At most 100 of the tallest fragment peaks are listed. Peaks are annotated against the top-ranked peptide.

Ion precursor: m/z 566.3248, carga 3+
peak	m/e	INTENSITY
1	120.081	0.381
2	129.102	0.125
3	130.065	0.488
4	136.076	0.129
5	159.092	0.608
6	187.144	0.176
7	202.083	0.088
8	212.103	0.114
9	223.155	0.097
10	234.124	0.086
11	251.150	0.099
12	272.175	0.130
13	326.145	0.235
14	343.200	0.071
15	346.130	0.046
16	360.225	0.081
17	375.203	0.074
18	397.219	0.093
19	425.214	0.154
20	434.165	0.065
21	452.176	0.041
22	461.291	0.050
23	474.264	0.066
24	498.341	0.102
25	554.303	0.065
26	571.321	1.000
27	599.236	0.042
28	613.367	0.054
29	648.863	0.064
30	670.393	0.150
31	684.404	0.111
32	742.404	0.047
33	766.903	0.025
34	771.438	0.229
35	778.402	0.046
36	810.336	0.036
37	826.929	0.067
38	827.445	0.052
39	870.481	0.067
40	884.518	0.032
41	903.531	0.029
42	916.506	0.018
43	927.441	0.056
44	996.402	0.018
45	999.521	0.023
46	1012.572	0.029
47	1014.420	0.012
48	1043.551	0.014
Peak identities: 272.175 y2 +PR, 498.341 y4 +IL, 613.367 y5 +D, 670.393 y6 +G, 771.438 y7 +T, 884.518 y8 +I, 1012.572 y10 +GA, 343.200 b3 +TIQ, 742.404 b7, 187.144 a2
ID: TIQTIQGAITGDILPR (confident)
Explained intensity: 17%; Bond coverage: 9 of 15; Protein's organism: Mus musculus; Order not shown by the fragments: T1-Q3, T4-Q6, P15-R16

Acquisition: The sample derives from Mus musculus. Sample conditions: material: nuclear extract; extract: GFP-trap immunoprecipitate. Digestion protease: trypsin. Acquisition: HCD on Q Exactive HF-X.